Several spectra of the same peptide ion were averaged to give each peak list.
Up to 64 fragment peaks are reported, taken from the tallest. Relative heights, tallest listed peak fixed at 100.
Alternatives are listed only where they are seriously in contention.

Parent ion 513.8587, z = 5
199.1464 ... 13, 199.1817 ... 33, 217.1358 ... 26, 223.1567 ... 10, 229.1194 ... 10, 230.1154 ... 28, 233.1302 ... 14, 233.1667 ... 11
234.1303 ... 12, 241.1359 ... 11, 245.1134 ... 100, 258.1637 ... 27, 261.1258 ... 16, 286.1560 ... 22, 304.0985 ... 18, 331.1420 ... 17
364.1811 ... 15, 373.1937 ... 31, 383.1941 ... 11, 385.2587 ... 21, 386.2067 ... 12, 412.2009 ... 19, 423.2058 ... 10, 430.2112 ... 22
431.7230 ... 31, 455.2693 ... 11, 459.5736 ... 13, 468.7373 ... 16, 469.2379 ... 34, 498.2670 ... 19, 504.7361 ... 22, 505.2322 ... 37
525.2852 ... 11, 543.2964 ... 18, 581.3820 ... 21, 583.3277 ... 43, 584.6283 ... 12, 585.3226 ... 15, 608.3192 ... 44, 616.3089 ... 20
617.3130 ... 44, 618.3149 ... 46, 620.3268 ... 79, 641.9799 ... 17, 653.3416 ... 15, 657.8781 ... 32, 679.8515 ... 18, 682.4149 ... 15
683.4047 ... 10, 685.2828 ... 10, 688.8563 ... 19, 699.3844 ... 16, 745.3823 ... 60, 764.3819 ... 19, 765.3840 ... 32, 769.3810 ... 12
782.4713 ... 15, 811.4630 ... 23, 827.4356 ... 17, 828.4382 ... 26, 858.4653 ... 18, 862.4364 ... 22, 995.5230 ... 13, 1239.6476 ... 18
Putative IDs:
#1 WVISGVGDMMLHPFHIHGTQFR: secure, 99%
Mods: none; Calculated monoisotopic mass: 2564.2569 Da; Cleavages seen: 11 of 21; From protein: Multicopper oxidase CueO (cueO, P36649); Position in protein: 432-453; Organism: Escherichia coli
Explained peaks:
608.3192	y5
745.3823	y6 +H
373.1937	y6^2+
858.4653	y7 +I
995.5230	y8 +H
498.2670	y8^2+
1239.6476	y10 +PF
620.3268	y10^2+
688.8563	y11^2+ +H
459.5736	y11^3+
584.6283	y14^3+ +MML
641.9799	y16^3+ +GD
286.1560	b2 +WV
543.2964	b5 +ISG
699.3844	b7 +VG
679.8515	y11-18^2+
525.2852	b5-18
258.1637	a2
304.0985	internal GDM

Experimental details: The material is from Escherichia coli. Fragmented by HCD.